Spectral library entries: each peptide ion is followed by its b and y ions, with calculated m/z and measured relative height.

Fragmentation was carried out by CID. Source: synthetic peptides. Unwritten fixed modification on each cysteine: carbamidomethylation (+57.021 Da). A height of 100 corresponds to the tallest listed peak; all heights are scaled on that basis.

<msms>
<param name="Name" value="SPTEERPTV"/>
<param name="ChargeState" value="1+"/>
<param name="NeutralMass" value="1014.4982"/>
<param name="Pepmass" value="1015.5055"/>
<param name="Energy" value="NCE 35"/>
<moz>286.1397 316.1867 415.1823 472.2878 544.2249 601.3304 700.3260 730.3730 797.3788 831.4207 898.4265 928.4734</moz>
<RelativeIntensity>1 4 6 41 15 93 100 10 2 34 22 5</RelativeIntensity>
<ion>"b3" "y3" "b4" "y4" "b5" "y5" "b6" "y6" "b7" "y7" "b8" "y8"</ion>
</msms>

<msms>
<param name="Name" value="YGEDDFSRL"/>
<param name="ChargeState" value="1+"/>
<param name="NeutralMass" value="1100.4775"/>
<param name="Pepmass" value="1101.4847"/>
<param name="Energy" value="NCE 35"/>
<moz>350.1347 375.2350 465.1616 522.3035 580.1885 637.3304 727.2570 752.3574 814.2890 881.4000 938.4214 970.3901</moz>
<RelativeIntensity>1 3 4 100 4 100 4 42 1 7 4 59</RelativeIntensity>
<ion>"b3" "y3" "b4" "y4" "b5" "y5" "b6" "y6" "b7" "y7" "y8" "b8"</ion>
</msms>

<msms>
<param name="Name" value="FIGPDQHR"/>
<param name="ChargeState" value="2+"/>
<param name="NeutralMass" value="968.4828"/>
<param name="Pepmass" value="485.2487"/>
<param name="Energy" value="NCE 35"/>
<moz>175.1190 261.1598 278.1353 312.1779 318.1812 326.6617 355.1725 398.1928 411.7145 415.2340 440.2365 530.2609 555.2634 652.3162 658.3195 709.3376 795.3784 822.4217</moz>
<RelativeIntensity>5 15 2 4 5 6 100 1 12 1 9 4 3 12 1 90 5 1</RelativeIntensity>
<ion>"y1" "b2" "y4^2" "y2" "b3" "y5^2" "y6^2" "b7^2" "y7^2" "b4" "y3" "b5" "y4" "y5" "b6" "y6" "b7" "y7"</ion>
</msms>

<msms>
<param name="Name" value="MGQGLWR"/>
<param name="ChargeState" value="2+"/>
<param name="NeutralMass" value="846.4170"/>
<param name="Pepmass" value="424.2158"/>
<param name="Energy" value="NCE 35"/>
<moz>175.1190 189.0692 266.1555 317.1278 330.1848 358.6956 361.1983 374.1493 474.2823 487.2333 531.3038 659.3624 673.3126 716.3839</moz>
<RelativeIntensity>25 11 1 26 36 8 42 11 18 19 100 33 9 83</RelativeIntensity>
<ion>"y1" "b2" "y4^2" "b3" "y5^2" "y6^2" "y2" "b4" "y3" "b5" "y4" "y5" "b6" "y6"</ion>
</msms>

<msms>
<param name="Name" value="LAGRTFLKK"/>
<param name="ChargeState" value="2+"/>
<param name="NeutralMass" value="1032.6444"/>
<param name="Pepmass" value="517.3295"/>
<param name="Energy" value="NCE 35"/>
<moz>147.1128 185.1284 242.1499 250.1530 268.1837 275.2078 318.7076 323.6872 380.2292 388.2918 396.7581 398.2510 425.2689 444.2767 460.7874 499.2987 535.3602 636.4079 646.3671 759.4512 792.5090 849.5305 887.5461 920.5676</moz>
<RelativeIntensity>3 2 4 1 1 6 1 1 1 3 1 2 4 16 9 24 1 2 11 73 1 5 100 1</RelativeIntensity>
<ion>"y1" "b2" "b3" "b5^2" "y4^2" "y2" "y5^2" "b6^2" "b7^2" "y3" "y6^2" "b4" "y7^2" "b8^2" "y8^2" "b5" "y4" "y5" "b6" "b7" "y6" "y7" "b8" "y8"</ion>
</msms>

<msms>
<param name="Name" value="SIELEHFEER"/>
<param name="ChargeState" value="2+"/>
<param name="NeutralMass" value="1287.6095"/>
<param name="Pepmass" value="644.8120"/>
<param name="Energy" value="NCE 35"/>
<moz>201.1234 304.1616 330.1660 355.1794 359.1694 423.6907 433.2041 443.2500 480.2327 493.2349 544.7540 572.2926 580.2725 601.2960 709.3515 717.3315 846.3741 856.4199 959.4581 985.4625 1088.5007 1114.5051</moz>
<RelativeIntensity>15 17 21 9 16 9 24 16 64 4 49 12 68 39 15 100 67 13 35 16 38 22</RelativeIntensity>
<ion>"b2" "y2" "b3" "b6^2" "y5^2" "y6^2" "y3" "b4" "y7^2" "b8^2" "y8^2" "b5" "y4" "y9^2" "b6" "y5" "y6" "b7" "y7" "b8" "y8" "b9"</ion>
</msms>

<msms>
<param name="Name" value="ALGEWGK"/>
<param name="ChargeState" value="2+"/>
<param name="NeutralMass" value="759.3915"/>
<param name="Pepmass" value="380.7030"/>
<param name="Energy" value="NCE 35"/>
<moz>147.1128 185.1284 204.1343 242.1499 260.1317 288.6425 345.1845 371.1925 390.2136 519.2562 557.2719 576.2776 614.2933 689.3617</moz>
<RelativeIntensity>1 26 1 1 1 1 4 7 3 2 1 100 1 2</RelativeIntensity>
<ion>"y1" "b2" "y2" "b3" "y4^2" "y5^2" "y6^2" "b4" "y3" "y4" "b5" "y5" "b6" "y6"</ion>
</msms>

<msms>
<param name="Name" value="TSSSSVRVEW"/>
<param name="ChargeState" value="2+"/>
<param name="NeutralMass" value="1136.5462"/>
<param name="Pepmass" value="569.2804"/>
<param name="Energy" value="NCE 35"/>
<moz>189.0870 205.0972 276.1190 334.1397 353.1799 363.1510 388.2085 402.7141 433.2082 450.1831 467.2354 475.2405 518.7565 549.2515 589.3093 688.3777 705.3526 775.4097 804.4210 862.4418 933.4636 949.4738 1036.5059</moz>
<RelativeIntensity>14 33 1 6 1 3 1 1 9 5 18 19 6 6 34 29 23 27 35 24 100 57 2</RelativeIntensity>
<ion>"b2" "y1" "b3" "y2" "b7^2" "b4" "y6^2" "b8^2" "y3" "b5" "b9^2" "y8^2" "y9^2" "b6" "y4" "y5" "b7" "y6" "b8" "y7" "b9" "y8" "y9"</ion>
</msms>

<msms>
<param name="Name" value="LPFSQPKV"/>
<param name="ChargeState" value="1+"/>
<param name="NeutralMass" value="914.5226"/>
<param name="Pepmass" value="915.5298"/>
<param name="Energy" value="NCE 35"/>
<moz>343.2340 358.2125 445.2445 471.2926 558.3246 573.3031 670.3559 705.3930 798.4509 802.4457</moz>
<RelativeIntensity>23 8 5 2 39 100 4 18 45 16</RelativeIntensity>
<ion>"y3" "b3" "b4" "y4" "y5" "b5" "b6" "y6" "b7" "y7"</ion>
</msms>

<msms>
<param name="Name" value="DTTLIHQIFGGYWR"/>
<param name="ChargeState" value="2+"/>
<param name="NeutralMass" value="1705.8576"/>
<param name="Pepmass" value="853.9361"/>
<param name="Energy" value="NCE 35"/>
<moz>318.1296 361.1983 431.2137 513.7614 524.2616 535.2875 544.2977 581.2831 582.2909 592.3090 638.3045 673.8406 681.3566 695.3749 766.8802 785.3729 796.4226 809.4152 898.4570 922.4993 1026.5156 1069.5676 1126.5891 1163.5745 1183.6106 1276.6586 1346.6740 1389.7427 1490.7903</moz>
<RelativeIntensity>3 4 4 1 6 1 11 6 41 3 35 2 19 8 6 39 26 57 34 21 50 18 3 100 4 27 9 4 1</RelativeIntensity>
<ion>"b3" "y2" "b4" "y8^2" "y3" "b9^2" "b5" "y4" "y9^2" "b11^2" "y5" "b12^2" "b6" "y11^2" "b13^2" "y6" "y13^2" "b7" "y7" "b8" "y8" "b9" "b10" "y9" "b11" "y10" "b12" "y11" "y12"</ion>
</msms>